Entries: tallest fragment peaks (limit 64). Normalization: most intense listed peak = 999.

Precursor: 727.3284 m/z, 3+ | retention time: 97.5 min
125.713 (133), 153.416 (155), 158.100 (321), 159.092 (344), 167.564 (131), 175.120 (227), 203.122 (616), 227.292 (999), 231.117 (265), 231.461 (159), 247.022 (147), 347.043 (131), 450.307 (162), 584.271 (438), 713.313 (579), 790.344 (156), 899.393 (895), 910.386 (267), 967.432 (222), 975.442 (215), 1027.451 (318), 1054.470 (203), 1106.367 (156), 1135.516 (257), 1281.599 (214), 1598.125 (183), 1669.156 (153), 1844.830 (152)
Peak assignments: 175.12 is y1 +R, 584.27 is y4 +C[Methylthio]LF, 713.31 is y5 +E, 899.39 is y6 +W, 1027.45 is y7 +Q, 790.34 is y12²⁺, 975.44 is y15²⁺ +LQE, 231.12 is b2 +MV, 967.43 is b8, 1054.47 is b9 +S, 1281.60 is b11 +VQ, 910.39 is y14-NH3²⁺, 1135.52 is b10-H2O, 203.12 is a2, 159.09 is imm(W)
Possible identities:
#1 MVLQEHNDSVQWEC[Methylthio]LFR, probability 99%
Modifications: methylthio (MMTS) blocking on C14
Calculated monoisotopic mass: 2178.9649 Da
Explained intensity: 64%
Bond coverage: 9 of 16
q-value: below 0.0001
Measured neutral mass: 2178.963 Da

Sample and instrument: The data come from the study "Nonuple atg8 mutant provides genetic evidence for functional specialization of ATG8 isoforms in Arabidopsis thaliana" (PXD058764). The sample derives from Arabidopsis thaliana. Sample details: strain: Col-0; material: seedlings, 7-day-old; extract: streptavidin pull-down of biotinylated proteins, on-bead trypsin digest. The proteins underwent trypsin digestion. The measurements used Orbitrap Exploris 480 as the mass spectrometer and HCD for fragmentation.